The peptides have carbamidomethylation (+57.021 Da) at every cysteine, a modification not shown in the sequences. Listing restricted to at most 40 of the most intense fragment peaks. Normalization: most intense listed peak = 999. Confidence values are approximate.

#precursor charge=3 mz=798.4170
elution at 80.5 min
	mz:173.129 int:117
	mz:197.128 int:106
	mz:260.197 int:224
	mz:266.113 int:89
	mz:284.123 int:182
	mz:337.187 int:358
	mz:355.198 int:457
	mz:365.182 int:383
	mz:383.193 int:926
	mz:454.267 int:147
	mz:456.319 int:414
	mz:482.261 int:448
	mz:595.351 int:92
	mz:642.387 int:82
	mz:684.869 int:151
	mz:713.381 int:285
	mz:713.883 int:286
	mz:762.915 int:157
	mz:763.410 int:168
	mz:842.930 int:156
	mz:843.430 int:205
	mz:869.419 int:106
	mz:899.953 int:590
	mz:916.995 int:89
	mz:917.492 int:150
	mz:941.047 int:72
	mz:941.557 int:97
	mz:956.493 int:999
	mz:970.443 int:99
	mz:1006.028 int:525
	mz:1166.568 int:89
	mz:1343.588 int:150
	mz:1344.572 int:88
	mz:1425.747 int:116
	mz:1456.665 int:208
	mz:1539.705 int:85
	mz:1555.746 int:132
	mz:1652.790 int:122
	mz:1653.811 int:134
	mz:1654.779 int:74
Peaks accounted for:
| m/z | ion |
|---|---|
| 260.20 | y2 +IK |
| 456.32 | y4 +PV |
| 642.39 | y6 +GE |
| 684.87 | y11^2+ |
| 1425.75 | y12 +G |
| 713.38 | y12^2+ |
| 762.92 | y13^2+ +V |
| 842.93 | y14^2+ +C |
| 899.95 | y15^2+ +N |
| 956.49 | y16^2+ +L |
| 1006.03 | y17^2+ +V |
| 284.12 | b3 +(pyro)-QAT |
| 383.19 | b4 +V |
| 482.26 | b5 +V |
| 595.35 | b6 +L |
| 869.42 | b8 +NC |
| 266.11 | b3-H2O |
| 365.18 | b4-H2O |
| 355.20 | a4 |
| 454.27 | a5 |
| 197.13 | int. PV |
| 713.88 | y12^2+ M+1 |
| 763.41 | y13^2+ M+1 |
| 843.43 | y14^2+ M+1 |
Plausible peptides:
- (pyro)-QATVVLNCVGPYRFYGEPVIK 0.99
Elemental formula: C111H169N27O30S
Theoretical neutral mass: 2392.2249 Da
Error: +1.8 ppm
Explained intensity: 78%
Source protein: Saccharopine dehydrogenase-like oxidoreductase (SCCPDH, Q8NBX0)
Location: 91-111
Taxon: Homo sapiens
Precursor neutral mass: 2392.229 Da
Order taken from the database: Q1-T3, P11-Y15, G16-E17, P18-V19, I20-K21

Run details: The sample comes from Homo sapiens. Sample conditions: strain: U2OS; treatment: hydroxyurea; time: 24 h; extract: His10-SUMO-2 conjugate purification (denaturing). The protease here was trypsin. Method used for fragmentation: HCD.